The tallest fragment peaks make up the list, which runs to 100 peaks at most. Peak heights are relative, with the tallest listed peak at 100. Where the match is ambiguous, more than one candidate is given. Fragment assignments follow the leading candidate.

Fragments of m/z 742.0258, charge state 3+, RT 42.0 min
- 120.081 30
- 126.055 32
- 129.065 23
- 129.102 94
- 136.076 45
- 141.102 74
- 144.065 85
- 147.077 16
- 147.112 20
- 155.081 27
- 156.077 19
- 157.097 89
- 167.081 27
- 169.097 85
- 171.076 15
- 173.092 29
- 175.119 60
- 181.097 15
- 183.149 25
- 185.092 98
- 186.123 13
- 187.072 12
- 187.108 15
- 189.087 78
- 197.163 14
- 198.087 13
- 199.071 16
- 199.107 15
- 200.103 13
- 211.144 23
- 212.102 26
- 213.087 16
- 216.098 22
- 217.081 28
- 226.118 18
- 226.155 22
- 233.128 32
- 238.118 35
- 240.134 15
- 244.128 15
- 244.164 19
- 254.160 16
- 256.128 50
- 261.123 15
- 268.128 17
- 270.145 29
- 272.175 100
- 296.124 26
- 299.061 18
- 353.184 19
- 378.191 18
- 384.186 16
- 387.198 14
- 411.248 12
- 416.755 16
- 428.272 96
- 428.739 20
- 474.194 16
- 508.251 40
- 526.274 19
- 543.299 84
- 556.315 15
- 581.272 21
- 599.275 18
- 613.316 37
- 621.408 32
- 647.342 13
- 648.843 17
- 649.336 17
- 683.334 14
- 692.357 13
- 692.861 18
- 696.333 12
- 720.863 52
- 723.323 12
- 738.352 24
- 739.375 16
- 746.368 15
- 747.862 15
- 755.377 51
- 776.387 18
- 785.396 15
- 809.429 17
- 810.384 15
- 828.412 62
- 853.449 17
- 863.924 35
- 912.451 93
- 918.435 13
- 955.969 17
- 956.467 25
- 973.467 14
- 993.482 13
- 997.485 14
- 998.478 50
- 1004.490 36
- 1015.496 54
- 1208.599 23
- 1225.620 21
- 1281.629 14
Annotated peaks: 136.076 is Imm-Y | 141.102 is int. PA-CO | 157.097 is int. PS-CO | 167.081 is int. PS-H2O | 169.097 is int. PA | 175.119 is y1 | 181.097 is int. TP-H2O | 183.149 is int. PL-CO | 185.092 is int. PS | 189.087 is a2 | 198.087 is int. SQ-H2O | 199.071 is b2-H2O | 199.107 is int. TP | 211.144 is int. PL | 213.087 is int. PD | 216.098 is int. SQ | 217.081 is b2 | 233.128 is int. PY-CO | 238.118 is int. SPA-H2O | 254.160 is y2-H2O | 256.128 is int. SPA | 261.123 is int. PY | 272.175 is y2 | 296.124 is b3-H2O | 353.184 is int. PSPA | 378.191 is y6^2 | 384.186 is int. PASQ | 411.248 is y3-NH3 | 428.272 is y3 | 508.251 is y8^2 | 526.274 is y4-NH3 | 543.299 is y4 | 613.316 is y10^2 | 648.843 is y11^2 | 683.334 is int. PLPYPD | 692.357 is y12^2 | 692.861 is y12^2 isotope | 720.863 is y13^2 | 738.352 is y6-NH3 | 755.377 is y6 | 776.387 is y14-NH3^2 | 828.412 is y15^2 | 863.924 is y16^2 | 912.451 is y17^2 | 918.435 is y7 | 955.969 is y18^2 | 956.467 is y18^2 isotope | 997.485 is y8-H2O | 998.478 is y8-NH3 | 1004.490 is y19^2 | 1015.496 is y8 | 1208.599 is y10-NH3 | 1225.620 is y10
Rank 1: DTPSPASQGSAPLPYPDDRPR
Certainty: 99%
Other possibilities: none
Modifications: none
Molecular formula: C95H146N28O34
Calculated monoisotopic mass: 2223.0556 Da
Mass error: -0.0 ppm
Share of listed intensity explained: 67%
Measured neutral mass: 2223.056 Da
Residues whose order the peaks leave open: D1-T2, S7-Q8, P12-L13, P16-D17

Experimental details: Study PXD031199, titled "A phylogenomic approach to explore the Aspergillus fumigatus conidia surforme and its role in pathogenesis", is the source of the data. Experimental condition: material: conidial surface peptides (trypsin shaving); medium: potato dextrose agar. Digestion enzyme: trypsin. Spectrometer: Q Exactive HF.